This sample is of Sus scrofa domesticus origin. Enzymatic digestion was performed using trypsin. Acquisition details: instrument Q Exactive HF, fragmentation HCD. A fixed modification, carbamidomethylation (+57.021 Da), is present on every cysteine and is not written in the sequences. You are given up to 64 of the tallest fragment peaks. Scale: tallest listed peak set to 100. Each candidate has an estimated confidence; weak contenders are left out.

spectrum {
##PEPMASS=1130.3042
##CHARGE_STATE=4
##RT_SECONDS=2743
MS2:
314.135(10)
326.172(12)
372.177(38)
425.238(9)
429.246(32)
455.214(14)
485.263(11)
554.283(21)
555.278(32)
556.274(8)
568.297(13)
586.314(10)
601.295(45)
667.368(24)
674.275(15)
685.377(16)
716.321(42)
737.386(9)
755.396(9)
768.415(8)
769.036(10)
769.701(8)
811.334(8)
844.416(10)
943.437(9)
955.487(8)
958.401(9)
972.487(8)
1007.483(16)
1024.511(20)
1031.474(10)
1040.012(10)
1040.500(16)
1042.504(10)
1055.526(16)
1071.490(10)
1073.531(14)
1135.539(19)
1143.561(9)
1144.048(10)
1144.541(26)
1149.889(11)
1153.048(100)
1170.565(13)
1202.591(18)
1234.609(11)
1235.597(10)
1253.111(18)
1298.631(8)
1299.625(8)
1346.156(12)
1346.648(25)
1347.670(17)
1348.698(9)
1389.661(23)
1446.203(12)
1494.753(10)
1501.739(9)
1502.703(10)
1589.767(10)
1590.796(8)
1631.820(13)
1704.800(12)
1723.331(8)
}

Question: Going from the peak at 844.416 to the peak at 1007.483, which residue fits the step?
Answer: Between the peaks lies a gap of 163.067, matching tyrosine (Y), for which the residue mass is 163.063.

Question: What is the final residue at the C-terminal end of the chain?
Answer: K, that is, lysine.

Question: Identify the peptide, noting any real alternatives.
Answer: LEELTVTDATPESLQLSWTVPEGQFDHFLVQYKN[Deamidated]GDGQPK
Reliability: high

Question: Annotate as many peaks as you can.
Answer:
429.25 y4
601.30 y6
716.32 y7
844.42 y8
1007.48 y9
1135.54 y10
1234.61 y11
1494.75 y13
1631.82 y14
1040.01 y18^2
1153.05 y20^2
769.04 y20^3
1202.59 y21^2
1253.11 y22^2
1346.16 y23^2
1389.66 y24^2
1446.20 y25^2
1723.33 y30^2
372.18 b3
485.26 b4
586.31 b5
685.38 b6
972.49 b9
1073.53 b10
1299.63 b12
1031.47 y18-NH3^2
1144.05 y20-H2O^2
1144.54 y20-NH3^2
1501.74 y26-NH3^2
568.30 b5-H2O
667.37 b6-H2O
768.42 b7-H2O
1055.53 b10-H2O
314.14 int(PES)
326.17 int(VPE)
555.28 int(PESLQ)
674.28 int(PEGQFD)
1346.65 y23^2 iso1